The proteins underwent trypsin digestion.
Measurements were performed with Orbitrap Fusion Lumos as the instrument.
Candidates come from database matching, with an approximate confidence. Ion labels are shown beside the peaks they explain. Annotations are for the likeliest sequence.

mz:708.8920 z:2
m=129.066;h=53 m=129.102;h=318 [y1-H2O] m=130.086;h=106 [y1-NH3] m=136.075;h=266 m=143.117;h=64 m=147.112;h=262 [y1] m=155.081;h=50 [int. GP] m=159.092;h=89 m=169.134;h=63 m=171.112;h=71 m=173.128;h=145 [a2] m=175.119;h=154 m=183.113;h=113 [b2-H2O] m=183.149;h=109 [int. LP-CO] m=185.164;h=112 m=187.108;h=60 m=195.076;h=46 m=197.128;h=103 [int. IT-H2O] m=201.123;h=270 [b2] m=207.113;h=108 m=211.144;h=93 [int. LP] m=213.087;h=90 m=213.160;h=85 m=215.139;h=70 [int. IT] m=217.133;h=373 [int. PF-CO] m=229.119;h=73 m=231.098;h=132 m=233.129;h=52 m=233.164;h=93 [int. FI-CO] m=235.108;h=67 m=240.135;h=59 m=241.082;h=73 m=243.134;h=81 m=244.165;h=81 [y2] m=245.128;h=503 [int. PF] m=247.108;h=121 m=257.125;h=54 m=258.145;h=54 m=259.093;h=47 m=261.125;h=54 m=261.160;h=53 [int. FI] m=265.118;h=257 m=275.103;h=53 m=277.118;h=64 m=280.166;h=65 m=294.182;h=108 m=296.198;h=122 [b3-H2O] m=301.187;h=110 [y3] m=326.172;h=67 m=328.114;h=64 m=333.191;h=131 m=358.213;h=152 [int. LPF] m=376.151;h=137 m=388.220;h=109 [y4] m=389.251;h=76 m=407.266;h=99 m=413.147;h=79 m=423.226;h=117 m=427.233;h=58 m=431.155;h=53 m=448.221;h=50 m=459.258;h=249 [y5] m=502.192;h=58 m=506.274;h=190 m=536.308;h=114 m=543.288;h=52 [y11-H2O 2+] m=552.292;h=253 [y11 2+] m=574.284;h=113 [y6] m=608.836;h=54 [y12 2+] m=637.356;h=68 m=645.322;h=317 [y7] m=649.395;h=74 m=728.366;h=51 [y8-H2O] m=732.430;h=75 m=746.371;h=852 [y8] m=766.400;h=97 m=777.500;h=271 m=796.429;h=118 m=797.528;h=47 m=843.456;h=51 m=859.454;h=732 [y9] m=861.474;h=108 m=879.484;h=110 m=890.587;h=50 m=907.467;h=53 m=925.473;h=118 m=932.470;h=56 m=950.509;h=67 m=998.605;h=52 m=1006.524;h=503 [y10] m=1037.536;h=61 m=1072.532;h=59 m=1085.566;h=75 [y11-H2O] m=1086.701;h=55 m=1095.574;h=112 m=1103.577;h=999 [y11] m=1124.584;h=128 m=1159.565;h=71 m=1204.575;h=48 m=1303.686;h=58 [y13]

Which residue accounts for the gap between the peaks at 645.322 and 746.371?
A residue mass of 101.048, that of threonine (T), matches the observed gap of 101.049.

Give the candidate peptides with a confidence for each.
1) ISLPFITADASGPK	confident

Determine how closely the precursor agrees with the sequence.
Referenced to the computed m/z of 708.8903, the error is +2.4 ppm.

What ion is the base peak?
Ion: y11. m/z: 1103.577. Corresponds to the last 11 residues (PFITADASGPK), charge 1+.

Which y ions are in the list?
y1, y2, y3, y4, y5, y6, y7, y8, y9, y10, y11, y12 and y13.